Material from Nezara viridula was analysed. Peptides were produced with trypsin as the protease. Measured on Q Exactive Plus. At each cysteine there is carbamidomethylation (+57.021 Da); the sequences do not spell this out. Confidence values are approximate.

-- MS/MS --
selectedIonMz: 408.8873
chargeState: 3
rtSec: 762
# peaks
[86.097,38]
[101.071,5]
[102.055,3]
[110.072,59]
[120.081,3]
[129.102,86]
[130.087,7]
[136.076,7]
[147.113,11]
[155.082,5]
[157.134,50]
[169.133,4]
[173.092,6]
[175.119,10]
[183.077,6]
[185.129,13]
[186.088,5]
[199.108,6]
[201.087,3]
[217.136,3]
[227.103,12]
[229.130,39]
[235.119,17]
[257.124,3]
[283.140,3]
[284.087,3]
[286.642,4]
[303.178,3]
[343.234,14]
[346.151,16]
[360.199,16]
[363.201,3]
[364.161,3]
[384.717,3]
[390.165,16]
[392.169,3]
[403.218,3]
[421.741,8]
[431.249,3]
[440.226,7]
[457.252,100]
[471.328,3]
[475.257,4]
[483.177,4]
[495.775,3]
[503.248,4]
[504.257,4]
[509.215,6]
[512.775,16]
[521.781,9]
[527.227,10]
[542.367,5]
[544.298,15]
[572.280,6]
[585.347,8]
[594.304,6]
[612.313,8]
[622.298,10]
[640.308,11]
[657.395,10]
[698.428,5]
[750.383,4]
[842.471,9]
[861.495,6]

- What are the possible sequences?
  #1 HPEYLKPGQR, 0.99

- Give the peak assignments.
  86.097 [imm(L/I)], 101.071 [imm(Q)], 102.055 [imm(E)], 110.072 [imm(H)], 136.076 [imm(Y)], 155.082 [internal-PG], 175.119 [y1], 186.088 [internal-GQ], 199.108 [internal-PE-CO], 227.103 [internal-PE], 229.130 [y4++], 235.119 [b2], 283.140 [internal-PGQ], 303.178 [y2], 346.151 [b3-H2O], 360.199 [y3], 363.201 [y9+++], 364.161 [b3], 390.165 [internal-PEY], 431.249 [y7++], 440.226 [y4-NH3], 457.252 [y4], 495.775 [y8++], 503.248 [internal-PEYL], 509.215 [b4-H2O], 527.227 [b4], 544.298 [y9++], 585.347 [y5], 612.313 [a5], 622.298 [b5-H2O], 640.308 [b5], 698.428 [y6], 861.495 [y7]